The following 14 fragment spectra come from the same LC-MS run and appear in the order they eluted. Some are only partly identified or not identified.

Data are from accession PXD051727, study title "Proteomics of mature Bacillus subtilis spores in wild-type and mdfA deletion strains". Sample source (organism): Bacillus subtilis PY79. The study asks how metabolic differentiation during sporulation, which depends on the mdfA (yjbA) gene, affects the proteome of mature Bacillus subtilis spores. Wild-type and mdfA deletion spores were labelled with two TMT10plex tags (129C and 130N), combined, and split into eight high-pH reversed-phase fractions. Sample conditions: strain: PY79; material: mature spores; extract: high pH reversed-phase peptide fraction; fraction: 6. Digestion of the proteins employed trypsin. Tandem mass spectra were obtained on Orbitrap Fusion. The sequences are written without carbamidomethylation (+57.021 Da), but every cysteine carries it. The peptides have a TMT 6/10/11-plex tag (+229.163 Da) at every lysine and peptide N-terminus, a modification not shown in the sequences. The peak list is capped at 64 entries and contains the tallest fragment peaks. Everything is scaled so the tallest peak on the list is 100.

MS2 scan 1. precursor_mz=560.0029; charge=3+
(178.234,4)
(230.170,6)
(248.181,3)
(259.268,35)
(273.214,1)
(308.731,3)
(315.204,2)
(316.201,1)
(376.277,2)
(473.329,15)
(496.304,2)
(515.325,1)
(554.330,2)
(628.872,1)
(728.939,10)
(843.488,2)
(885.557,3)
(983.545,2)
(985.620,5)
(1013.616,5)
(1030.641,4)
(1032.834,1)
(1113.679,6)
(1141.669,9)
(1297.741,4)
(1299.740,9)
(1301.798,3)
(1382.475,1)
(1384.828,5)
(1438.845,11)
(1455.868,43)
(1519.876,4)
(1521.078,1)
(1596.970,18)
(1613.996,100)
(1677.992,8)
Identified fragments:
intact tag: 230.170
y1: 376.277
y2: 473.329
precursor-NH3+++: 554.330
y5: 843.488
b4-CH4SO: 885.557
b5-CH4SO: 1013.616
b6-CH4SO: 1141.669
y7: 1301.798
precursor: 1677.992
Ranked matches:
1) M[+15.9949]KTNQQPK | more likely than not

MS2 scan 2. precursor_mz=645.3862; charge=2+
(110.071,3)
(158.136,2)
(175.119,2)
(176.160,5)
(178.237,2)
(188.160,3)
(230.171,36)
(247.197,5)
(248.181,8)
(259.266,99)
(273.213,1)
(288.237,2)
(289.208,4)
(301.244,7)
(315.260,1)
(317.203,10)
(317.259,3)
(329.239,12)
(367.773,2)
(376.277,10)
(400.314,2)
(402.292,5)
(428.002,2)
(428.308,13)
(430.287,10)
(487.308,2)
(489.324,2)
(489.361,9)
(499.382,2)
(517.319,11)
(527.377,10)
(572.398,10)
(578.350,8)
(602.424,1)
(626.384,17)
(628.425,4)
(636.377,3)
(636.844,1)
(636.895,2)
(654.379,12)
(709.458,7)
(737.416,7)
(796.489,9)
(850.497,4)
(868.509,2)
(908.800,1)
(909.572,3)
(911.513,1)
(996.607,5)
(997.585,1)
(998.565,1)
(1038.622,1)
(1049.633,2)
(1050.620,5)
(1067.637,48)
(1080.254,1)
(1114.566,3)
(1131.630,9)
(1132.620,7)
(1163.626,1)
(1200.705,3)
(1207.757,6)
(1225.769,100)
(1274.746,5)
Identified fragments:
immonium H: 110.071
intact tag: 230.171
a1: 289.208
b1: 317.203
y1: 376.277
a2: 402.292
b2: 430.287
a3: 489.324
y2: 489.361
b3: 517.319
y3-CH4SO: 572.398
a4: 626.384
precursor-H2O++: 636.377
b4: 654.379
y4-CH4SO: 709.458
b5-CH4SO: 737.416
y5-CH4SO: 796.489
b6-CH4SO: 850.497
y6-CH4SO: 909.572
Ranked matches:
1) SLSHM[+15.9949]LK | highly likely

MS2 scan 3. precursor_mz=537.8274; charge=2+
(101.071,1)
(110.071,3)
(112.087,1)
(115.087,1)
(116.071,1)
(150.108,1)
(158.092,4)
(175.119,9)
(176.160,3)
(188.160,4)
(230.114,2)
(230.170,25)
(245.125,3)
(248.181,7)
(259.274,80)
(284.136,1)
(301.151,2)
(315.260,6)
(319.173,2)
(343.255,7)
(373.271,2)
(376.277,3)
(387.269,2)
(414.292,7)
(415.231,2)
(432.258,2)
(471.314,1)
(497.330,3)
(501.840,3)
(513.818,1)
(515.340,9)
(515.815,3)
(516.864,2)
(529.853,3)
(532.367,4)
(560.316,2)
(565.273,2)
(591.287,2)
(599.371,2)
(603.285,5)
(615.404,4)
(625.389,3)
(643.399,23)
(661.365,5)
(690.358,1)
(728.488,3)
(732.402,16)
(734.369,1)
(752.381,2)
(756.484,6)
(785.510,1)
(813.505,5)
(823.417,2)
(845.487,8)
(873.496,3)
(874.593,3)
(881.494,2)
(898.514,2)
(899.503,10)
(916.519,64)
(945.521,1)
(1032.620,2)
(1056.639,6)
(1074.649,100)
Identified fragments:
immonium Q: 101.071
immonium R-NH3: 112.087
y1-NH3: 158.092
y1: 175.119
intact tag: 230.170
y2-NH3: 245.125
internal-ATQ: 301.151
a1: 315.260
y3: 319.173
b1: 343.255
b2: 414.292
y4-NH3: 415.231
y4: 432.258
b3-H2O: 497.330
b3: 515.340
y5: 560.316
a4: 615.404
b4-H2O: 625.389
b4: 643.399
y6: 661.365
a5: 728.488
y7: 732.402
b5: 756.484
a6: 785.510
b6: 813.505
precursor: 1074.649
Ranked matches:
1) LATQIGSR | almost certain

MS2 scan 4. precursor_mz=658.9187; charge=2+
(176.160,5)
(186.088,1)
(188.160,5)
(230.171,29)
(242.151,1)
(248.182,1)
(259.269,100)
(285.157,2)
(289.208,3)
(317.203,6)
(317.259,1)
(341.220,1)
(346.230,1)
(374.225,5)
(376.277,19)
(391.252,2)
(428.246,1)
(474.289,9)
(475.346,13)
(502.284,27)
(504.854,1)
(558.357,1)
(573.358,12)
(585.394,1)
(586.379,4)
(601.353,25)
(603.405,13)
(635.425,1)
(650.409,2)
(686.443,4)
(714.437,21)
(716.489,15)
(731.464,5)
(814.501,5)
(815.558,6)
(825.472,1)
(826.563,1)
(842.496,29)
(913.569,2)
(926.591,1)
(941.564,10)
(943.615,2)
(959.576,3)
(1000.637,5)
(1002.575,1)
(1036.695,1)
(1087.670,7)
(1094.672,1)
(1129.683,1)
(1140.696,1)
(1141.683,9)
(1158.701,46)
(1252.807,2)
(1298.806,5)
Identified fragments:
internal-GQ: 186.088
intact tag: 230.171
internal-LQ: 242.151
internal-GQV: 285.157
a1: 289.208
b1: 317.203
internal-QVL: 341.220
a2: 346.230
b2: 374.225
y1: 376.277
a3: 474.289
y2: 475.346
b3: 502.284
a4: 573.358
y3-H2O: 585.394
y3-NH3: 586.379
b4: 601.353
y3: 603.405
precursor-NH3++: 650.409
a5: 686.443
b5: 714.437
y4: 716.489
a6: 814.501
y5: 815.558
b6-NH3: 825.472
b6: 842.496
a7: 913.569
y6-NH3: 926.591
b7: 941.564
y6: 943.615
y7: 1000.637
Ranked matches:
1) SGQVLQVK | almost certain

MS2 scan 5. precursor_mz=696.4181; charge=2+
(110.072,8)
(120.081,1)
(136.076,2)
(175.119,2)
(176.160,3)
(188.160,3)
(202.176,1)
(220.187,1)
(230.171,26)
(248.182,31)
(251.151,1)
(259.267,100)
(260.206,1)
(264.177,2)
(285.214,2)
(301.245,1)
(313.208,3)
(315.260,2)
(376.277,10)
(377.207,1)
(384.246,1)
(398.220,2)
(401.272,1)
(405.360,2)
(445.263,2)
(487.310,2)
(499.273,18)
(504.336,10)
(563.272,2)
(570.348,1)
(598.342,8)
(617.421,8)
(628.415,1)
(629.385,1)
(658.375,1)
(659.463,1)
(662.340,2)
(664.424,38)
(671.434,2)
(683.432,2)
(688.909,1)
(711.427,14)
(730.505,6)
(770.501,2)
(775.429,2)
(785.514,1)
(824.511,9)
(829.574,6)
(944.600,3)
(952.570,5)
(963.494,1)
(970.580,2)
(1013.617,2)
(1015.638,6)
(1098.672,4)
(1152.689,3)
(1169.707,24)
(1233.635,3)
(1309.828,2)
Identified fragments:
intact tag: 230.171
y1: 376.277
b1: 377.207
b2-CH4SO: 384.246
y2-NH3: 487.310
b3-CH4SO: 499.273
y2: 504.336
b3: 563.272
b4-CH4SO: 598.342
y3: 617.421
b4: 662.340
precursor-CH4SO++: 664.424
b5-CH4SO: 711.427
y4: 730.505
b5: 775.429
b6-CH4SO: 824.511
y5: 829.574
y6: 944.600
b7-CH4SO: 952.570
y7: 1015.638
Ranked matches:
1) M[+15.9949]ADVLIQK | highly likely

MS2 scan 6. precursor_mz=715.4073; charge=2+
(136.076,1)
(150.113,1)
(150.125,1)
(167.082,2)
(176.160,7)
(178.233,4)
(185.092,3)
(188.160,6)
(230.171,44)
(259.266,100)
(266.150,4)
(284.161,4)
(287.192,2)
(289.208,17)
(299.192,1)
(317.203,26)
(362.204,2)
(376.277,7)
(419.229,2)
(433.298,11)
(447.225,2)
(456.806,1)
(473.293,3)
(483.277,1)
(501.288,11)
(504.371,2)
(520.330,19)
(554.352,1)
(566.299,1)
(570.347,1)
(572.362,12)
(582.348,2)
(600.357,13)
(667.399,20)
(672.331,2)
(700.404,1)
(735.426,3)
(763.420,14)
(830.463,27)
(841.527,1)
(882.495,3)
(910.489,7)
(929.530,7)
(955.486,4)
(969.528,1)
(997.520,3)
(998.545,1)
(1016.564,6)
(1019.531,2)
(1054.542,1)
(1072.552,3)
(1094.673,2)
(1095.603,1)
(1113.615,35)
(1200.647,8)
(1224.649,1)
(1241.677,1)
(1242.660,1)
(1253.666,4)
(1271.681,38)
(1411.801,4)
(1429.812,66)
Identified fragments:
immonium Y: 136.076
internal-PS-H2O: 167.082
internal-PS: 185.092
intact tag: 230.171
internal-PSV-H2O: 266.150
internal-PSV: 284.161
a1: 289.208
b1: 317.203
y1: 376.277
y2: 433.298
internal-PSVY: 447.225
a3: 473.293
b3-H2O: 483.277
b3: 501.288
y3: 520.330
a4: 572.362
b4-H2O: 582.348
b4: 600.357
y4: 667.399
a5: 735.426
b5: 763.420
y5: 830.463
a6: 882.495
b6: 910.489
y6: 929.530
a7: 969.528
b7: 997.520
y7-H2O: 998.545
y7: 1016.564
b8: 1054.542
y8-H2O: 1095.603
y8: 1113.615
precursor: 1429.812
Ranked matches:
1) SPSVYFSGK | almost certain

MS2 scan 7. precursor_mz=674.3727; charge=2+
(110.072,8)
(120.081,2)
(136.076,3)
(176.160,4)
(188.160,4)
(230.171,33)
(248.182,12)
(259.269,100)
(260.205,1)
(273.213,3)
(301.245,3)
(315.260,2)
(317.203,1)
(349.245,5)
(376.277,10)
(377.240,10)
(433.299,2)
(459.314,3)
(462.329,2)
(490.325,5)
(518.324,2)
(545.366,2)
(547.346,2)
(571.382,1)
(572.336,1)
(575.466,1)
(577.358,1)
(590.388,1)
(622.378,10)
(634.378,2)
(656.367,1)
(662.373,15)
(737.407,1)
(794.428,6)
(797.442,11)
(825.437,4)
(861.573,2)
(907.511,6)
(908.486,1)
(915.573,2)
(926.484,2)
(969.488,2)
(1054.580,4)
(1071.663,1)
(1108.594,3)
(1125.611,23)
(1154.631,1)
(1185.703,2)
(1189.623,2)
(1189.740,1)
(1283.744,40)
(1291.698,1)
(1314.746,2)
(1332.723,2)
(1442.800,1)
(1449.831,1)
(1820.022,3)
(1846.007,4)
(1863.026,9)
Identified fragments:
immonium F: 120.081
immonium Y: 136.076
intact tag: 230.171
a1: 349.245
y1: 376.277
b1: 377.240
y2-CH4SO: 459.314
a2: 462.329
b2: 490.325
b3: 547.346
y3-CH4SO: 622.378
a4: 634.378
b4: 662.373
y4-CH4SO: 737.407
y5-CH4SO: 794.428
a5: 797.442
b5: 825.437
y6-CH4SO: 907.511
Ranked matches:
1) FLGDYM[+15.9949]K | highly likely

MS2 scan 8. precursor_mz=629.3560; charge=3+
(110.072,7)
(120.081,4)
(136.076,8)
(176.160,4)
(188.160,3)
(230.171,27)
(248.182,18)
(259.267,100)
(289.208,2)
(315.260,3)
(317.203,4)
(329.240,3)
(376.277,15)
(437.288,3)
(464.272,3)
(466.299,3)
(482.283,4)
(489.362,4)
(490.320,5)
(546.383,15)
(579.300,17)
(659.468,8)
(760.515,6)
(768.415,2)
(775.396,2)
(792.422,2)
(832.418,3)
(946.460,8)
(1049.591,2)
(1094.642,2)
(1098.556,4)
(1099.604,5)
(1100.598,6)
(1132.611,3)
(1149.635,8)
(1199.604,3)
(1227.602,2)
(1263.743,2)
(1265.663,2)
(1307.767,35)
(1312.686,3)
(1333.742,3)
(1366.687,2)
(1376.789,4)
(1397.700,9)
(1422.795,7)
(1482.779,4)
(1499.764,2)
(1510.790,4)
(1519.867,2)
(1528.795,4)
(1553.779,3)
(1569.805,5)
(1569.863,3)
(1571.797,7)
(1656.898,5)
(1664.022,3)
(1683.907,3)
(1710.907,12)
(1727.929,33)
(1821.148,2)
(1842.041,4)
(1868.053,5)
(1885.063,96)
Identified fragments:
immonium F: 120.081
immonium Y: 136.076
intact tag: 230.171
a1: 289.208
b1: 317.203
y1: 376.277
b2: 464.272
y2: 489.362
y3: 546.383
b3: 579.300
y4: 659.468
y5: 760.515
b5-NH3: 775.396
b5: 792.422
b6-NH3: 832.418
b7-NH3: 946.460
y8: 1094.642
a9: 1199.604
b9: 1227.602
y10: 1307.767
b11: 1397.700
y11: 1422.795
b12: 1510.790
y12: 1569.863
Ranked matches:
1) SFDGRGNYTLGIK | almost certain

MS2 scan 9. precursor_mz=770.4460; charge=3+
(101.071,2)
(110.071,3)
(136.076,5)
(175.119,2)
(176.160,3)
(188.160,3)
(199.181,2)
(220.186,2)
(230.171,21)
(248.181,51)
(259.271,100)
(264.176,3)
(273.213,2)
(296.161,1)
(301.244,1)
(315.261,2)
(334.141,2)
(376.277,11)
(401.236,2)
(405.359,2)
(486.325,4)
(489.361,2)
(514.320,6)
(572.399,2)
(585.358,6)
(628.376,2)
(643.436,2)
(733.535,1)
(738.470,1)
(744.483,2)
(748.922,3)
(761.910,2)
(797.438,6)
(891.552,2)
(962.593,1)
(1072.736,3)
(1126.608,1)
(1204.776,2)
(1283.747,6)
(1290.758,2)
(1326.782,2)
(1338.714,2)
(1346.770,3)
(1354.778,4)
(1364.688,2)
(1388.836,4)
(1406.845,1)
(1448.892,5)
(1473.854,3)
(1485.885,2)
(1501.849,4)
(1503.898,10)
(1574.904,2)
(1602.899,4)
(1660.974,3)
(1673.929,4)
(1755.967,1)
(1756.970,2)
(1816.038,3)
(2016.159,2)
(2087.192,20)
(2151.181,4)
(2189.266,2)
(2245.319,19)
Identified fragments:
intact tag: 230.171
y1: 376.277
b3: 401.236
a4: 486.325
y2: 489.361
b4: 514.320
y3-CH4SO: 572.399
b5: 585.358
y4-CH4SO: 643.436
y5-CH4SO: 744.483
b7: 797.438
y6-CH4SO: 891.552
y7-CH4SO: 962.593
b9: 1283.747
a10: 1326.782
b10: 1354.778
y9-CH4SO: 1448.892
a11: 1473.854
b11: 1501.849
a12: 1574.904
b12: 1602.899
y11-CH4SO: 1660.974
b13: 1673.929
b14-CH4SO: 1756.970
Ranked matches:
1) GGGIAPDKEAFTAM[+15.9949]IK | highly likely

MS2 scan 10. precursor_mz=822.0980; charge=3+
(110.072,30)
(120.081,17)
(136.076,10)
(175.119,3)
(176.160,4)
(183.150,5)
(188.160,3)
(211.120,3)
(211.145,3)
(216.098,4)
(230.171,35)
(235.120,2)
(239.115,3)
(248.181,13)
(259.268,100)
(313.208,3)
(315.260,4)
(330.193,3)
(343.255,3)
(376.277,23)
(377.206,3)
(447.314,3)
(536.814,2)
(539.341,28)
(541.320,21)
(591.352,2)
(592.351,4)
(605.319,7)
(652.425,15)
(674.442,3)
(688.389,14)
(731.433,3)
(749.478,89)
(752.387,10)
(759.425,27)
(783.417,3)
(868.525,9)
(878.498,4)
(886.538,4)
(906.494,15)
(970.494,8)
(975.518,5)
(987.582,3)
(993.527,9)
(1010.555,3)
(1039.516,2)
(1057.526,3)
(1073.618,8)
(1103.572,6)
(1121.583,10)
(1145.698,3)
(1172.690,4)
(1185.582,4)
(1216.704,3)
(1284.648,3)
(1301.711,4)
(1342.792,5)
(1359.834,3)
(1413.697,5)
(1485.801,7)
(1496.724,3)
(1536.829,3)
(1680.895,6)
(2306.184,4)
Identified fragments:
immonium H: 110.072
immonium F: 120.081
immonium Y: 136.076
intact tag: 230.171
y1: 376.277
b1: 377.206
y2: 539.341
b3-CH4SO: 541.320
b3: 605.319
y3: 652.425
b4-CH4SO: 688.389
y4: 749.478
b4: 752.387
b5-CH4SO: 759.425
y5: 886.538
b6-CH4SO: 906.494
b6: 970.494
y6: 987.582
b7-CH4SO: 993.527
b7-H2O: 1039.516
b7: 1057.526
b8-CH4SO: 1121.583
b8: 1185.582
b9-CH4SO: 1284.648
b10-CH4SO: 1413.697
Ranked matches:
1) M[+15.9949]LDFAFSQYETHPLYK | highly likely

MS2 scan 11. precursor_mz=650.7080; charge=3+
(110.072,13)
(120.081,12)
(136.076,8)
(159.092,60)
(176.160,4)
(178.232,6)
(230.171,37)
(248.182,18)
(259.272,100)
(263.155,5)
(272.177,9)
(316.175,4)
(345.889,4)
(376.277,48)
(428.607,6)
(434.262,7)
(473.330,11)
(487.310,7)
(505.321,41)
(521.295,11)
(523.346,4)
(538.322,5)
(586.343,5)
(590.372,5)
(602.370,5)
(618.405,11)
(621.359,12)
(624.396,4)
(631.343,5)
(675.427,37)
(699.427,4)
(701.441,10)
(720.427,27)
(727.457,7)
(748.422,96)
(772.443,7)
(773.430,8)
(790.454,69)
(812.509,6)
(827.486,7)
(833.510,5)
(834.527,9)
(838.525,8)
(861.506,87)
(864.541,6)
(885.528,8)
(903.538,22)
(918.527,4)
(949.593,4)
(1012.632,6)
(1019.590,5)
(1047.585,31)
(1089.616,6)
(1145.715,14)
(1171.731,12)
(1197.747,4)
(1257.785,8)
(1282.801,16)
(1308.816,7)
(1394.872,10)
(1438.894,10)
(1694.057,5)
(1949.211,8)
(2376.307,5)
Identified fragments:
immonium F: 120.081
immonium W: 159.092
intact tag: 230.171
y1: 376.277
b2: 434.262
y2-H2O: 487.310
y2: 505.321
b3: 521.295
y3: 618.405
b4-H2O: 631.343
y4: 675.427
a5: 720.427
b5: 748.422
y5-H2O: 772.443
y5-NH3: 773.430
y5: 790.454
a6: 833.510
b6: 861.506
y6-H2O: 885.528
y6: 903.538
a7: 1019.590
b7: 1047.585
y7: 1089.616
Ranked matches:
1) GFSQVLWLDGIEK | almost certain

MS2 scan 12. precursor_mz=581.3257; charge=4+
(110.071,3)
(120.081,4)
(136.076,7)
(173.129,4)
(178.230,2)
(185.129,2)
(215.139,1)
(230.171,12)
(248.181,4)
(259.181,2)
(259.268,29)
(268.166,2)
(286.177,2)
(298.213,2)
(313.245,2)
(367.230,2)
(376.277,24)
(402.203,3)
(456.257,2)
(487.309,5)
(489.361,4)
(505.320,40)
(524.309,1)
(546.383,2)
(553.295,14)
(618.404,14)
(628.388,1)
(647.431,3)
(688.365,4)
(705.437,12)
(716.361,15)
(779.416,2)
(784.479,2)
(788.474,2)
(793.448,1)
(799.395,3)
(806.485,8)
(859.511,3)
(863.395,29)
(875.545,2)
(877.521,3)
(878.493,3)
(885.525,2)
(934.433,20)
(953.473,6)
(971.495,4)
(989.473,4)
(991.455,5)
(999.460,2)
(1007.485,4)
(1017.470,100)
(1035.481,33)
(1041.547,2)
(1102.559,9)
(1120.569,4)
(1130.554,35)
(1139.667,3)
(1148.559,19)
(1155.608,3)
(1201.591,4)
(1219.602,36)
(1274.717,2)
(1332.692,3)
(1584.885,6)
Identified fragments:
immonium H: 110.071
immonium Y: 136.076
internal-LA: 185.129
internal-TL: 215.139
intact tag: 230.171
internal-ATL-H2O: 268.166
internal-ATL: 286.177
internal-LAL: 298.213
b1: 367.230
y1: 376.277
y2-H2O: 487.309
y2: 505.320
b3: 553.295
y3: 618.404
a4: 688.365
y4: 705.437
b4: 716.361
y5-H2O: 788.474
b5-CH4SO: 799.395
y5: 806.485
y6-H2O: 859.511
b5: 863.395
y6: 877.521
b6: 934.433
a7: 1007.485
b7-H2O: 1017.470
b7: 1035.481
a8: 1120.569
b8-H2O: 1130.554
b8: 1148.559
b9-CH4SO: 1155.608
b9-H2O: 1201.591
b9: 1219.602
b10: 1332.692
Ranked matches:
1) HADYM[+15.9949]ATLALIATSIEK | almost certain

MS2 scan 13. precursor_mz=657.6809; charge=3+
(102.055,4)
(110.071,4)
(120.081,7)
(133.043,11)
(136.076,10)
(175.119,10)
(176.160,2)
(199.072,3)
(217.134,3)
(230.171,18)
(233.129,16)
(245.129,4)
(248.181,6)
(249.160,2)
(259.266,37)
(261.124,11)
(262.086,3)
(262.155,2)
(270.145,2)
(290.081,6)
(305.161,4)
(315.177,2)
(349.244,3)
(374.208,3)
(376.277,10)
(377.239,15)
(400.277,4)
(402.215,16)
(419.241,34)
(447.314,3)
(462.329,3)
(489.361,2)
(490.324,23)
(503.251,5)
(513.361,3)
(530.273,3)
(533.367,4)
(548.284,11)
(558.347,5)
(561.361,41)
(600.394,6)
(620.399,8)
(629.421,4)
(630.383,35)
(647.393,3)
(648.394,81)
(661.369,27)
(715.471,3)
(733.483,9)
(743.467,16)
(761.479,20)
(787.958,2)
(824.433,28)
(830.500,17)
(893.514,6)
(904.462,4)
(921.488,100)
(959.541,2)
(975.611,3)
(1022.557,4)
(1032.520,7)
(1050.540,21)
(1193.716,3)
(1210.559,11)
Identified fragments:
immonium E: 102.055
immonium F: 120.081
immonium C(cam): 133.043
immonium Y: 136.076
y1: 175.119
internal-PF-CO: 217.134
intact tag: 230.171
internal-PY-CO: 233.129
internal-PF: 245.129
internal-PY: 261.124
internal-CE-CO: 262.086
internal-CE: 290.081
y2-NH3: 305.161
a1: 349.244
internal-PYL: 374.208
b1: 377.239
y3-NH3: 402.215
y3: 419.241
a2: 462.329
b2: 490.324
internal-EPYL: 503.251
y4-H2O: 530.273
a3: 533.367
y4: 548.284
b3: 561.361
a4: 620.399
b4-H2O: 630.383
b4: 648.394
y5: 661.369
a5: 733.483
b5-H2O: 743.467
b5: 761.479
y6: 824.433
y7-NH3: 904.462
y7: 921.488
y9: 1210.559
Ranked matches:
1) FLASICEPYLEPFR | almost certain

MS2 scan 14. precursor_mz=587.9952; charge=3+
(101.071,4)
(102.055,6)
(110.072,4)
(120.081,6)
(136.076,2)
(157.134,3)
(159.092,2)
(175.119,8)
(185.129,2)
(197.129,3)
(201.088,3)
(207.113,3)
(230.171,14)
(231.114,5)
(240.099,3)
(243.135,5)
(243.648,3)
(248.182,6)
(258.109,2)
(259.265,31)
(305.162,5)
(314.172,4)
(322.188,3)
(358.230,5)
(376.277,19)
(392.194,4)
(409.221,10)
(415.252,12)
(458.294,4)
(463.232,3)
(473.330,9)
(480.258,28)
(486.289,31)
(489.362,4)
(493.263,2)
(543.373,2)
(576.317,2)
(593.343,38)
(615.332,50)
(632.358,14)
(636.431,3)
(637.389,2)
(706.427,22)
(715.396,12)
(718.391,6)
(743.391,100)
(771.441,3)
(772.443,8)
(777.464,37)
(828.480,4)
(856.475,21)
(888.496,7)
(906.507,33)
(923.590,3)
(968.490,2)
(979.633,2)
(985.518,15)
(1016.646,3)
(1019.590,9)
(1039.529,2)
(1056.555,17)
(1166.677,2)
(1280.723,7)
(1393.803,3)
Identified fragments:
immonium Q: 101.071
immonium E: 102.055
immonium F: 120.081
internal-AI-CO: 157.134
y1: 175.119
internal-AI: 185.129
internal-AE: 201.088
intact tag: 230.171
internal-EQ-H2O: 240.099
internal-IE: 243.135
internal-EQ: 258.109
y2-NH3: 305.162
internal-IEA: 314.172
y2: 322.188
b1: 358.230
y3-NH3: 392.194
y3: 409.221
b2: 415.252
a3: 458.294
y4-NH3: 463.232
y4: 480.258
b3: 486.289
y5-NH3: 576.317
y5: 593.343
b4: 615.332
y6: 706.427
a5: 715.396
b5: 743.391
y7: 777.464
a6: 828.480
b6: 856.475
y8-H2O: 888.496
y8: 906.507
b7-NH3: 968.490
b7: 985.518
y9: 1019.590
b8-NH3: 1039.529
b8: 1056.555
Ranked matches:
1) QGAEQIEAILASFR | almost certain